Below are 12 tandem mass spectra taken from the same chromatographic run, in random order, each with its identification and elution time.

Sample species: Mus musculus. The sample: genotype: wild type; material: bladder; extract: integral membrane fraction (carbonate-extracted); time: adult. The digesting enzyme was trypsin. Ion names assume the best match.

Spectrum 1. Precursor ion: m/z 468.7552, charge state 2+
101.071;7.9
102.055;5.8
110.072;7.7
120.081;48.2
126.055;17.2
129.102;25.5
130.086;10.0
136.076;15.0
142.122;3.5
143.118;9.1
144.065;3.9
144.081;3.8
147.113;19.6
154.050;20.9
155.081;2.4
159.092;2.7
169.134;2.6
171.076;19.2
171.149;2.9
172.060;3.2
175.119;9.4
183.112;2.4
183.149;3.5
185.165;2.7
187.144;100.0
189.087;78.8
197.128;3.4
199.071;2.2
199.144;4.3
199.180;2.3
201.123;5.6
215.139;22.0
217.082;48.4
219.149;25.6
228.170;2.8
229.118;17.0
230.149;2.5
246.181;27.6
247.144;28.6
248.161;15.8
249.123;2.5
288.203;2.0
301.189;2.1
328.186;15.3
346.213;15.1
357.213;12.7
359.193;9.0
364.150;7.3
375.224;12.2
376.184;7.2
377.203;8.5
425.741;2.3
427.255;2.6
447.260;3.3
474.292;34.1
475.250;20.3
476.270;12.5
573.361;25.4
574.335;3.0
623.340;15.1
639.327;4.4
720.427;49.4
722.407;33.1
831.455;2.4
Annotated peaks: 147.113 y1+ +K, 246.181 y2+ +V, 375.224 y3+ +E, 474.292 y4+ +V, 573.361 y5+ +V, 720.427 y6+ +F, 217.082 b2+ +SE, 364.150 b3+ +F, 129.102 y1-H2O+, 130.086 y1-NH3+, 228.170 y2-H2O+, 357.213 y3-H2O+, 831.455 y7-H2O+, 199.071 b2-H2O+, 189.087 a2+, 171.149 int(VV-CO), 199.144 int(VV), 201.123 int(VE-CO), 219.149 int(FV-CO), 229.118 int(VE), 247.144 int(FV), 328.186 int(VVE), 346.213 int(FVV), 376.184 int(EFV), 427.255 int(VVEV), 102.055 imm. E, 120.081 imm. F
Peptide matches: {"SEFVVEVK": "99%"}
Another precursor seems to contribute: TIVFVETK/2 at m/z 468.77, with 215.139 b2+, 248.161 y2+, 377.203 y3+, 476.270 y4+, 623.340 y5+, 722.407 y6+
Recorded at 70.4 min

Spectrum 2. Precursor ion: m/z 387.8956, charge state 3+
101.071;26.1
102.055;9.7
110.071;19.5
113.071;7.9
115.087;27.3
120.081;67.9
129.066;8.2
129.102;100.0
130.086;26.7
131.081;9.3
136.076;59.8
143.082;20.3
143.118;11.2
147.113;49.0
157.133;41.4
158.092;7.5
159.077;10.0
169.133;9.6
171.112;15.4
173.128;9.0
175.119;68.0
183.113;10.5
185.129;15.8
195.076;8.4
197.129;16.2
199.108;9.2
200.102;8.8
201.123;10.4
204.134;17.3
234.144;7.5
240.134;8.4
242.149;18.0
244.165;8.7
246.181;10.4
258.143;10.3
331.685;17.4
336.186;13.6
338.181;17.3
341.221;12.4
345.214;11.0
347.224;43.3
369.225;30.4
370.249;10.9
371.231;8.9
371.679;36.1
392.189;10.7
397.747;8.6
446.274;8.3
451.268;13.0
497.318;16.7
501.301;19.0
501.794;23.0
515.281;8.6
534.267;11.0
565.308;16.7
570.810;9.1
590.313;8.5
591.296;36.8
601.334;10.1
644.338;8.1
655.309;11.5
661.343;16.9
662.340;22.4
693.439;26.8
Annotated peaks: 175.119 y1+ +R, 369.225 y3+ +PP, 497.318 y4+ +K, 693.439 y6+ +PV, 347.224 y6++, 397.747 y7++ +T, 446.274 y8++ +P, 143.082 b2+ +AA, 158.092 y1-NH3+, 501.301 y9-H2O++, 501.794 y9-NH3++, 115.087 a2+, 101.071 imm. Q
Peptide matches: {"AAQPTPVKPPR": "99%"}
Recorded at 33.5 min

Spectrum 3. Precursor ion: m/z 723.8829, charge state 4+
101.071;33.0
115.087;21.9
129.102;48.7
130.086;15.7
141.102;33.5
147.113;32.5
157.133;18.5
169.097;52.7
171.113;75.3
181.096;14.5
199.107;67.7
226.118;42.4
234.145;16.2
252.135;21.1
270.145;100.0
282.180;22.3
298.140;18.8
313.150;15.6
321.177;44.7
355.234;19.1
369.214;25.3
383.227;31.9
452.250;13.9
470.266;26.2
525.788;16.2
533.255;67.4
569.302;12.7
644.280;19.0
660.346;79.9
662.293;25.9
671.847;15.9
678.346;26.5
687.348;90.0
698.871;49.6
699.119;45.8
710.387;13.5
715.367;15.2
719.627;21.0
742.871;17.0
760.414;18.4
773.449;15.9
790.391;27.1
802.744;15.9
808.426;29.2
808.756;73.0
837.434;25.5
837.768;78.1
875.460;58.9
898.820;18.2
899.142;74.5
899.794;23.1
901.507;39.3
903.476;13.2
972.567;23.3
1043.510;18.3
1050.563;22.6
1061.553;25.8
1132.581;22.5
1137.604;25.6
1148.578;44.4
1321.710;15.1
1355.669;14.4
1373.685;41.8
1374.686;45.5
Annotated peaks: 147.113 y1+ +K, 234.145 y2+ +S, 321.177 y3+ +S, 533.255 y5+ +PD, 662.293 y6+ +E, 790.391 y7+ +K, 903.476 y8+ +L, 452.250 y8++, 1061.553 y10+ +GT, 1148.578 y11+ +S, 1373.685 y13+ +PQ, 687.348 y13++, 808.426 y22+++, 837.434 y23+++ +S, 898.820 y25+++ +AL, 199.107 b2+ +TP, 270.145 b3+ +A, 383.227 b4+ +L, 470.266 b5+ +S, 760.414 b14++, 129.102 y1-H2O+, 130.086 y1-NH3+, 644.280 y6-H2O+, 1355.669 y13-H2O+, 742.871 y14-NH3++, 181.096 b2-H2O+, 252.135 b3-H2O+, 678.346 b7-NH3+, 171.113 a2+, 355.234 a4+, 719.627 precursor-NH3++++, 141.102 int(PA-CO), 169.097 int(PA), 226.118 int(PQ), 282.180 int(PAL), 313.150 int(SPQ), 369.214 int(PALS), 101.071 imm. Q, 808.756 y22+++ isotope, 1374.686 y13+ isotope
Peptide matches: {"TPALSPQRPLTTQQPQSGTLKEPDSSK": "99%"}
Recorded at 64.7 min

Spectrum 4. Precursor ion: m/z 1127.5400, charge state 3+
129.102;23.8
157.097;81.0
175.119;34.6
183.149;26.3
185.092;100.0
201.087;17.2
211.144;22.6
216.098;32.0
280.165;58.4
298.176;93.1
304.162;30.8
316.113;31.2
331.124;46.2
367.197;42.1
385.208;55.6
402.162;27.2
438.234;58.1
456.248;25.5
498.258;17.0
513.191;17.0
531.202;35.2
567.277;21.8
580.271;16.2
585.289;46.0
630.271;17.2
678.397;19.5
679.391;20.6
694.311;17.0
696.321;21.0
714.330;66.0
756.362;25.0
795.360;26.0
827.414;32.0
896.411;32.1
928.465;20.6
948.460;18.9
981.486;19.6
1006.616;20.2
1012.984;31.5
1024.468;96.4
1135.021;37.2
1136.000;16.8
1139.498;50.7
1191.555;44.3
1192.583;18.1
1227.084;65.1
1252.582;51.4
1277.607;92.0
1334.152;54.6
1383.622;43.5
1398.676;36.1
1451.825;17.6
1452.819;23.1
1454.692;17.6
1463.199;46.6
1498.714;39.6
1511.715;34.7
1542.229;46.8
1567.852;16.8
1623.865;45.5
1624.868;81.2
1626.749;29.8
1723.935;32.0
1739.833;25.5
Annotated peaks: 175.119 y1+ +R, 304.162 y2+ +E, 580.271 y4+ +FE, 694.311 y5+ +N, 795.360 y6+ +T, 896.411 y7+ +T, 1024.468 y8+ +Q, 1139.498 y9+ +D, 1252.582 y10+ +L, 1383.622 y11+ +M, 1511.715 y12+ +K, 756.362 y12++, 1626.749 y13+ +D, 1739.833 y14+ +L, 948.460 y16++ +GV, 1012.984 y17++ +E, 1135.021 y19++ +ED, 1191.555 y20++ +I, 1227.084 y21++ +A, 1277.607 y22++ +T, 1334.152 y23++ +L, 1398.676 y24++ +E, 1463.199 y25++ +E, 1498.714 y26++ +A, 1542.229 y27++ +S, 185.092 b2+ +SP, 298.176 b3+ +L, 385.208 b4+ +S, 456.248 b5+ +A, 585.289 b6+ +E, 714.330 b7+ +E, 827.414 b8+ +L, 928.465 b9+ +T, 1454.692 y25-NH3++, 280.165 b3-H2O+, 367.197 b4-H2O+, 438.234 b5-H2O+, 567.277 b6-H2O+, 696.321 b7-H2O+, 981.486 b10-H2O+, 157.097 a2+, 183.149 int(PL-CO), 201.087 int(AE), 211.144 int(PL), 216.098 int(TN), 498.258 int(PLSAE)
Peptide matches: {"SPLSAEELTAIEDEGVLDKMLDQTTNFEER": "99%"}
Recorded at 137.7 min

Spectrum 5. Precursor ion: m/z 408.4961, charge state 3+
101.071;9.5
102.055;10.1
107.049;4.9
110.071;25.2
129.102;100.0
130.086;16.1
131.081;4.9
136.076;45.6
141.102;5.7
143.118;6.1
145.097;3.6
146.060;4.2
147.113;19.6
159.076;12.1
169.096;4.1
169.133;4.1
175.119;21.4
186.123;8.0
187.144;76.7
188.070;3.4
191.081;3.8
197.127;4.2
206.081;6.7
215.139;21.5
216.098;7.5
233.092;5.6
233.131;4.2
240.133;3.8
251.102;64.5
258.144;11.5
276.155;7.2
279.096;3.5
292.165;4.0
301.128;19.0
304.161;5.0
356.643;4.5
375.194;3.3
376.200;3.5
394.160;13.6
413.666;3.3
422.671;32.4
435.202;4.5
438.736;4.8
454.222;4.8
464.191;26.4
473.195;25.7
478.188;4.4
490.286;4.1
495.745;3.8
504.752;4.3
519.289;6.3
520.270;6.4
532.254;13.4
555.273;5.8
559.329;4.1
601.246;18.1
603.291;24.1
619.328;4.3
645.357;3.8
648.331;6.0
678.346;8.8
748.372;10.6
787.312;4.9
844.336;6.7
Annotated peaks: 175.119 y1+ +R, 304.161 y2+ +E, 464.191 y3+ +C[Carbamidomethyl], 601.246 y4+ +H, 301.128 y4++, 787.312 y6+ +GE, 394.160 y6++, 844.336 y7+ +G, 422.671 y7++, 473.195 y8++ +T, 279.096 b2+ +DY, 356.643 y5-H2O++, 413.666 y7-H2O++, 251.102 a2+, 216.098 int(TGG), 102.055 imm. E, 110.071 imm. H, 136.076 imm. Y
Peptide matches: {"DYTGGEHC[Carbamidomethyl]ER": "99%"}
Recorded at 22.8 min

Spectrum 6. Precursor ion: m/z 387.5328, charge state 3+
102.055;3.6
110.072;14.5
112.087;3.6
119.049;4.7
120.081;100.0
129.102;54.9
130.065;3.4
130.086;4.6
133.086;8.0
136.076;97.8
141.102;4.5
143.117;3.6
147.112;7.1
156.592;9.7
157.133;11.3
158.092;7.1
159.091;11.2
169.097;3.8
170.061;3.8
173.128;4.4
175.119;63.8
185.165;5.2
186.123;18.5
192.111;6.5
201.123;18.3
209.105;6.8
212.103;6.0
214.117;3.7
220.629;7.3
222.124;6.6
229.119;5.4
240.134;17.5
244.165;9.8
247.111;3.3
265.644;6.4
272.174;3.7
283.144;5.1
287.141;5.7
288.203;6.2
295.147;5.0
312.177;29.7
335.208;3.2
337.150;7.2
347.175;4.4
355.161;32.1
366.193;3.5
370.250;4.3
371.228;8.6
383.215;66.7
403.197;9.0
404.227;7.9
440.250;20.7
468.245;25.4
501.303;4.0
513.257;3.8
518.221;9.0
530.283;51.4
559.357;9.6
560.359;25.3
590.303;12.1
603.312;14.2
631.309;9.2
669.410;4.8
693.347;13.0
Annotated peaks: 175.119 y1+ +R, 312.177 y2+ +H, 156.592 y2++, 383.215 y3+ +A, 192.111 y3++, 530.283 y4+ +F, 265.644 y4++, 693.347 y5+ +Y, 347.175 y5++, 240.134 b2+ +[Gln->pyro-Glu]-QK, 355.161 b3+ +D, 468.245 b4+ +I, 631.309 b5+ +Y, 158.092 y1-NH3+, 295.147 y2-NH3+, 513.257 y4-NH3+, 222.124 b2-H2O+, 337.150 b3-H2O+, 440.250 a4+, 603.312 a5+, 201.123 int(DI-CO), 209.105 int(AH), 229.119 int(DI), 110.072 imm. H, 112.087 imm. R-NH3, 120.081 imm. F, 136.076 imm. Y
Peptide matches: {"[Gln->pyro-Glu]-QKDIYFAHR": "99%"}
Recorded at 57.8 min

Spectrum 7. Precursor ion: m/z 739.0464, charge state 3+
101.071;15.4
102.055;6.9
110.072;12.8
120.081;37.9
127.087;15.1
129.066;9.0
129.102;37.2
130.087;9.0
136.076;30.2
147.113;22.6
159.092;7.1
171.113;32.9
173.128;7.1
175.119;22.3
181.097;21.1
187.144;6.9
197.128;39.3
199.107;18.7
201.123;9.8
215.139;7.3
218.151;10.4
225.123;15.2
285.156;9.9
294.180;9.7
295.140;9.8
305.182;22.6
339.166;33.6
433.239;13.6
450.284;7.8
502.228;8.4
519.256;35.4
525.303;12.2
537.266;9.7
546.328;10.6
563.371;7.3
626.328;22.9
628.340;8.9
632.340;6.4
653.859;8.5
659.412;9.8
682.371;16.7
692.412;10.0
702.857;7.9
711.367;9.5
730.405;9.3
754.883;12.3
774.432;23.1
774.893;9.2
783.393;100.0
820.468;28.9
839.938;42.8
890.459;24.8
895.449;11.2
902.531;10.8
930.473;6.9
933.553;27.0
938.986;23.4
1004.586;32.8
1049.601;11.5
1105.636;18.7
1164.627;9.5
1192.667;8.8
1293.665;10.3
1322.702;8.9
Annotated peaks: 147.113 y1+ +K, 218.151 y2+ +A, 305.182 y3+ +S, 433.239 y4+ +Q, 546.328 y5+ +L, 659.412 y6+ +L, 774.432 y7+ +D, 902.531 y8+ +K, 1049.601 y9+ +F, 525.303 y9++, 1164.627 y10+ +D, 1293.665 y11+ +E, 711.367 y12++ +Q, 754.883 y13++ +S, 783.393 y14++ +G, 839.938 y15++ +L, 890.459 y16++ +T, 938.986 y17++ +P, 626.328 y17+++, 225.123 b2+ +[Gln->pyro-Glu]-QI, 339.166 b3+ +N, 537.266 b5+ +PT, 129.102 y1-H2O+, 130.087 y1-NH3+, 201.123 y2-NH3+, 702.857 y12-NH3++, 930.473 y17-NH3++, 519.256 b5-H2O+, 632.340 b6-H2O+, 197.128 a2+, 171.113 int(LG), 181.097 int(PT-H2O), 187.144 int(TL-CO), 199.107 int(PT), 215.139 int(TL), 101.071 imm. Q, 102.055 imm. E, 120.081 imm. F
Peptide matches: {"[Gln->pyro-Glu]-QINPTLGSQEDFKDLLQSAK": "99%"}
Recorded at 127.7 min

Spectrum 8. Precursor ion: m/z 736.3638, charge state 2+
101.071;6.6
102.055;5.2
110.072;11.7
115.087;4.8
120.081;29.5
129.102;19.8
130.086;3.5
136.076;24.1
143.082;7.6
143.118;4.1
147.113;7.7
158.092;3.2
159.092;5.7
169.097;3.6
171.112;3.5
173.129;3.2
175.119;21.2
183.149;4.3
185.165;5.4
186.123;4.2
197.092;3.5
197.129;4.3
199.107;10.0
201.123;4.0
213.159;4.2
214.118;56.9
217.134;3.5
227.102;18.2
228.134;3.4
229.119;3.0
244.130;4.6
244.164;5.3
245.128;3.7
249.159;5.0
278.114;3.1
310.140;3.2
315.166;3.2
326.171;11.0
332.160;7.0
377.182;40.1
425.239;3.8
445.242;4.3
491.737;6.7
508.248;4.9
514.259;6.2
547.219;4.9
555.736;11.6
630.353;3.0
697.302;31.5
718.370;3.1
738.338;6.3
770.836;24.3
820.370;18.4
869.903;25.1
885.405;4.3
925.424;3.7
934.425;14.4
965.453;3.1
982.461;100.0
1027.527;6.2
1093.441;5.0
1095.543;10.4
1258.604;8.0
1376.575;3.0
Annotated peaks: 175.119 y1+ +R, 508.248 y4+ +AFD, 738.338 y6+ +TE, 885.405 y7+ +F, 982.461 y8+ +P, 491.737 y8++, 1095.543 y9+ +L, 1258.604 y10+ +Y, 214.118 b2+ +VN, 377.182 b3+ +Y, 158.092 y1-NH3+, 197.092 b2-NH3+, 186.123 a2+, 217.134 int(PF-CO), 245.128 int(PF), 278.114 int(NY), 102.055 imm. E, 120.081 imm. F, 136.076 imm. Y
Peptide matches: {"VNYLPFTEAFDR": "99%"}
Recorded at 126.1 min

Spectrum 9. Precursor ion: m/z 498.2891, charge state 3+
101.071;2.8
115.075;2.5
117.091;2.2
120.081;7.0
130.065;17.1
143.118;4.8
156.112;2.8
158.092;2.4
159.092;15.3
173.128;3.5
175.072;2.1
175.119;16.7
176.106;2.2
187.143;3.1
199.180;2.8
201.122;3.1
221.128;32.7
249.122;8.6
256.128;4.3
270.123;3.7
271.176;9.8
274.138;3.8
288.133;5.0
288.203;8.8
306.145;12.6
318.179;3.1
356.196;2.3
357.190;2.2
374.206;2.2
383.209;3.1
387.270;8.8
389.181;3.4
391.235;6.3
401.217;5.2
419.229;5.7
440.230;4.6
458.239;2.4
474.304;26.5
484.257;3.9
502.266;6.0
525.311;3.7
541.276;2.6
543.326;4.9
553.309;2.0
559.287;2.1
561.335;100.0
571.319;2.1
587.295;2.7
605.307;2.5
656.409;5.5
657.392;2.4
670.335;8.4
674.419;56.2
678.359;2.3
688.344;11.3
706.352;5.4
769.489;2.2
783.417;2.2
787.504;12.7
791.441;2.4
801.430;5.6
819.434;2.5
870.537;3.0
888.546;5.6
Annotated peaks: 175.119 y1+ +R, 288.203 y2+ +I, 387.270 y3+ +V, 474.304 y4+ +S, 561.335 y5+ +S, 674.419 y6+ +L, 787.504 y7+ +L, 888.546 y8+ +T, 249.122 b2+ +TF, 306.145 b3+ +G, 419.229 b4+ +I, 605.307 b5+ +W, 706.352 b6+ +T, 819.434 b7+ +L, 158.092 y1-NH3+, 271.176 y2-NH3+, 543.326 y5-H2O+, 656.409 y6-H2O+, 657.392 y6-NH3+, 769.489 y7-H2O+, 870.537 y8-H2O+, 288.133 b3-H2O+, 401.217 b4-H2O+, 587.295 b5-H2O+, 688.344 b6-H2O+, 801.430 b7-H2O+, 221.128 a2+, 391.235 a4+, 678.359 a6+, 791.441 a7+, 173.128 int(LS-CO), 175.072 int(SS), 201.122 int(LS), 256.128 int(SSV-H2O), 274.138 int(SSV), 318.179 int(FGI), 357.190 int(GIW), 458.239 int(GIWT), 120.081 imm. F, 159.092 imm. W
Peptide matches: {"TFGIWTLLSSVIR": "99%"}
Recorded at 146.3 min

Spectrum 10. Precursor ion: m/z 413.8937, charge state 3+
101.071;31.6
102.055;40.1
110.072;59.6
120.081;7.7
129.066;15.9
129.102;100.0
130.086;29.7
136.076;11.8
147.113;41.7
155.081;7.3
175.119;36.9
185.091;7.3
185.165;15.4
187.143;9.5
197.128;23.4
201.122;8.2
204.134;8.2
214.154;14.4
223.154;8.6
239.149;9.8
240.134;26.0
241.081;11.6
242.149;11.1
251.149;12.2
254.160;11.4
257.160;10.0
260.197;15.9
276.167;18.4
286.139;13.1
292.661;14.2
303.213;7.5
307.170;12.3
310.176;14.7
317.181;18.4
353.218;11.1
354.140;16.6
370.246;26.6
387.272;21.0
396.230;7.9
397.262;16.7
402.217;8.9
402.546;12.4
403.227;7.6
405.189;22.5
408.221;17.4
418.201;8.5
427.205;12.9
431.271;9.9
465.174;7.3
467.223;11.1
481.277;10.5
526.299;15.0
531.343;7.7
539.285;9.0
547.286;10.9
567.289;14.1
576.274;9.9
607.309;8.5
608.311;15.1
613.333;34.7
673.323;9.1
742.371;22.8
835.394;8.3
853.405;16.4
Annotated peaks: 147.113 y1+ +K, 260.197 y2+ +I, 397.262 y3+ +H, 526.299 y4+ +E, 613.333 y5+ +S, 307.170 y5++, 742.371 y6+ +E, 257.160 b2+ +KQ, 370.246 b3+ +I, 547.286 b9++, 129.102 y1-H2O+, 130.086 y1-NH3+, 853.405 y7-NH3+, 427.205 y7-NH3++, 239.149 b2-H2O+, 240.134 b2-NH3+, 120.081 b2-H2O++, 353.218 b3-NH3+, 481.277 b4-NH3+, 408.221 precursor-NH3+++, 354.140 int(SEH), 467.223 int(SEHI), 101.071 imm. Q, 102.055 imm. E, 110.072 imm. H
Peptide matches: {"KQIQESEHIK": "99%"}
Recorded at 22.3 min

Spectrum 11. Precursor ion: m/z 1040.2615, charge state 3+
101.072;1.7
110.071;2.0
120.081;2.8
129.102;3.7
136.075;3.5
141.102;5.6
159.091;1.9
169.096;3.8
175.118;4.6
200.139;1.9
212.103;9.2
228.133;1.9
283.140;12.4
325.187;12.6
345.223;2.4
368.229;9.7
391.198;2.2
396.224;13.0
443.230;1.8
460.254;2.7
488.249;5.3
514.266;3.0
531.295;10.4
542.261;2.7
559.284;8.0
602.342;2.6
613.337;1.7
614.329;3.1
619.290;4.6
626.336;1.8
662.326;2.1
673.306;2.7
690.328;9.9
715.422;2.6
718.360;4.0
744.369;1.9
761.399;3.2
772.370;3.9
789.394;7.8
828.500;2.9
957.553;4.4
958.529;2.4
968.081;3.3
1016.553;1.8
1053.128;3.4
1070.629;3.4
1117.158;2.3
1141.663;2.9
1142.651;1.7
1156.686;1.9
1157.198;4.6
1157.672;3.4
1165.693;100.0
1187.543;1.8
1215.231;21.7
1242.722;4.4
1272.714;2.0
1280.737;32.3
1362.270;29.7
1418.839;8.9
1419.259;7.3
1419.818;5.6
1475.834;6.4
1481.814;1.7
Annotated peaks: 175.118 y1+ +R, 345.223 y3+ +GL, 531.295 y4+ +W, 602.342 y5+ +A, 715.422 y6+ +L, 828.500 y7+ +I, 957.553 y8+ +E, 1070.629 y9+ +I, 1141.663 y10+ +A, 1242.722 y11+ +T, 968.081 y17++, 1053.128 y19++ +GI, 1117.158 y20++ +Q, 1165.693 y21++ +P, 1215.231 y22++ +V, 1280.737 y23++ +M, 1362.270 y24++ +Y, 1475.834 y26++ +NL, 169.096 b2+ +AP, 283.140 b3+ +N, 396.224 b4+ +L, 559.284 b5+ +Y, 690.328 b6+ +M, 789.394 b7+ +V, 1156.686 y21-H2O++, 542.261 b5-NH3+, 673.306 b6-NH3+, 772.370 b7-NH3+, 1016.553 b19-NH3++, 141.102 a2+, 368.229 a4+, 761.399 a7+, 200.139 int(NL-CO), 212.103 int(PN), 228.133 int(NL), 325.187 int(PNL), 391.198 int(NLY), 488.249 int(PNLY), 619.290 int(PNLYM), 718.360 int(PNLYMV), 101.072 imm. Q, 136.075 imm. Y, 159.091 imm. W, 1157.198 y21-H2O++ isotope
Peptide matches: {"APNLYMVPQGIRPVVQLTAIEILAWGLR": "99%"}
Recorded at 146.9 min

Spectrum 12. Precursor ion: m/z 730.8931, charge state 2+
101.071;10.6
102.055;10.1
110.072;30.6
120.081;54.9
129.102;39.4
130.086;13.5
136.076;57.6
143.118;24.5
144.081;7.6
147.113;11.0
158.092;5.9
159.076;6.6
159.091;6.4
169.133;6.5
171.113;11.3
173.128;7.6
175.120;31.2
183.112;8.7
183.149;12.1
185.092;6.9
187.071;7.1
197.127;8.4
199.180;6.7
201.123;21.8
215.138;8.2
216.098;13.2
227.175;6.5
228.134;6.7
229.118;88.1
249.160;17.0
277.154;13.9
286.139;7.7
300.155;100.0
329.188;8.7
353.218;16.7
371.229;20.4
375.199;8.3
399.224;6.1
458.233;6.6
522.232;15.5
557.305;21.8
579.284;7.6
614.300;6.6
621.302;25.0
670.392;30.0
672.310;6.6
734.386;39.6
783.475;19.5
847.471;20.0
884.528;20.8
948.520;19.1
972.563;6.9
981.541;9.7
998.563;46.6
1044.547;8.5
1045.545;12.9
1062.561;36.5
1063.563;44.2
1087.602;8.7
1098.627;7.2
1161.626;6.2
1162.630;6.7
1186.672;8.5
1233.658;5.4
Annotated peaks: 175.120 y1+ +R, 375.199 y3+ +AE, 522.232 y4+ +M[Oxidation], 621.302 y5+ +V, 734.386 y6+ +L, 847.471 y7+ +L, 948.520 y8+ +T, 1062.561 y9+ +N, 1161.626 y10+ +V, 229.118 b2+ +LD, 300.155 b3+ +A, 399.224 b4+ +V, 158.092 y1-NH3+, 458.233 y4-CH4SO+, 557.305 y5-CH4SO+, 670.392 y6-CH4SO+, 783.475 y7-CH4SO+, 998.563 y9-CH4SO+, 1044.547 y9-H2O+, 201.123 a2+, 371.229 a4+, 286.139 int(DAV), 102.055 imm. E, 1063.563 y9+ isotope, 1162.630 y10+ isotope
Peptide matches: {"LDAVNTLLVM[Oxidation]AER": "99%"}
Recorded at 110.9 min